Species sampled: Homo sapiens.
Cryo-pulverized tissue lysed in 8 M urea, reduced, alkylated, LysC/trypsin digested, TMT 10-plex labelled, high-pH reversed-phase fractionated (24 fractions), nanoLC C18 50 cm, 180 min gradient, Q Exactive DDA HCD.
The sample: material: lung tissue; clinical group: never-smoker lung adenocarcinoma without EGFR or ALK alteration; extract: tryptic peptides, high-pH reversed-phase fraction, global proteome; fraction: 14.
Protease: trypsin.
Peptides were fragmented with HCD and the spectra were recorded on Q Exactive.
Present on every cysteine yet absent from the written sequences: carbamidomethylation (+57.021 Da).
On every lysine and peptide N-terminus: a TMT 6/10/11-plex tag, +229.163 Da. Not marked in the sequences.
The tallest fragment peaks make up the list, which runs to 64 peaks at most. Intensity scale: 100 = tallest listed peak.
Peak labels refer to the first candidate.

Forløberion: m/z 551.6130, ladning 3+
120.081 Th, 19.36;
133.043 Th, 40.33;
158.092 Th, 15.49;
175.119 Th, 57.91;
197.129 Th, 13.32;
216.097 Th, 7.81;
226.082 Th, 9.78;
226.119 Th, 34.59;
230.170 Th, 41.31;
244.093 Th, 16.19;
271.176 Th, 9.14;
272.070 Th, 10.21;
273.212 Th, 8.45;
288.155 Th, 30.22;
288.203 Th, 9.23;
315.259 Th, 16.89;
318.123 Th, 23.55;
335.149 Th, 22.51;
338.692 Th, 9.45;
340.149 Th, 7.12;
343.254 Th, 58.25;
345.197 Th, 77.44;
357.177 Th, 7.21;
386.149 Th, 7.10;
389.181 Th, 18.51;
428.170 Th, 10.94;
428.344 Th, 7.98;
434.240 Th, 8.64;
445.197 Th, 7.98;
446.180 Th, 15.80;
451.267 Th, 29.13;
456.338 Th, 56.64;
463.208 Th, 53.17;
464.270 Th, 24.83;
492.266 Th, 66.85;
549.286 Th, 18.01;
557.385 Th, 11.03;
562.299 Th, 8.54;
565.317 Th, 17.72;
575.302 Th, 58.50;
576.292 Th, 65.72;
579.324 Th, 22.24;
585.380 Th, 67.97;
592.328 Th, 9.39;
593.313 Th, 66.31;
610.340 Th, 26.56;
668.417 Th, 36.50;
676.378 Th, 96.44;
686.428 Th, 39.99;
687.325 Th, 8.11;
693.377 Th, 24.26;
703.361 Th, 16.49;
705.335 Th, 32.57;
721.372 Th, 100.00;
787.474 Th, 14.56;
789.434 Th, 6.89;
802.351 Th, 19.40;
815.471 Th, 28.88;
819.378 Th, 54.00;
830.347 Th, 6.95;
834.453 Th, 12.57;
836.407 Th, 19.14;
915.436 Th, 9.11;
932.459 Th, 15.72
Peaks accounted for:
175.119 y1
335.149 y2
463.208 y3
576.292 y4
705.335 y5
819.378 y6
932.459 y7
345.197 b1
492.266 b2
593.313 b3
721.372 b4
834.453 b5
158.092 y1-NH3
318.123 y2-NH3
445.197 y3-H2O
446.180 y3-NH3
687.325 y5-H2O
802.351 y6-NH3
915.436 y7-NH3
575.302 b3-H2O
703.361 b4-H2O
464.270 a2
565.317 a3
693.377 a4
216.097 internal NE-CO
226.082 internal NE-H2O
244.093 internal NE
357.177 internal LNE
120.081 imm. F
133.043 imm. C(cam)
230.170 tag ion
Best candidate: DFTQLNELQCR
Est. probability: 99%
PTMs: only the fixed ones; Elemental formula: C67[13C]4H114N19[15N]O23S; Theoretical neutral mass: 1651.8191 Da; Cleavages seen: 10 of 10; Source protein: Glutathione peroxidase 2 (GPX2, P18283); Position in protein: 46-56; Taxon: Homo sapiens; Precursor neutral mass: 1651.817 Da; Order taken from the database: none